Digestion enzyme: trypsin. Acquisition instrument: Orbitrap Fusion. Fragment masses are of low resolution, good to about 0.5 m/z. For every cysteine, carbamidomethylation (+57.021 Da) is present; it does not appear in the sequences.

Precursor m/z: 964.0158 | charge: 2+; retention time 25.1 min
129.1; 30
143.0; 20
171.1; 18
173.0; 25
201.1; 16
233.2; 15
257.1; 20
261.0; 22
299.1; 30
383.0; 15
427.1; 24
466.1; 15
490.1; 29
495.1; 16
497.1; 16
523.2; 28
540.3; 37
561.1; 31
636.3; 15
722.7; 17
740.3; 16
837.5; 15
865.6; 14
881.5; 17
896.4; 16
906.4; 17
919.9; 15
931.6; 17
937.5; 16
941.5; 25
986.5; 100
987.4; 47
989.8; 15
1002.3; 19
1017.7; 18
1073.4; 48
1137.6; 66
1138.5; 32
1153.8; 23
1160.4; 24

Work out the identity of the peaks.
261.0 y2; 490.1 y4; 561.1 y5; 986.5 y10; 1073.4 y11; 1160.4 y12; 171.1 b2; 299.1 b3; 427.1 b4; 540.3 b5; 941.5 b9; 129.1 y1-18; 523.2 b5-17; 636.3 b6-17; 837.5 b8-17; 143.0 a2; 987.4 y10 iso1

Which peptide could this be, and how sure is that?
GLQQLLNSSPGGTLATQNK 99%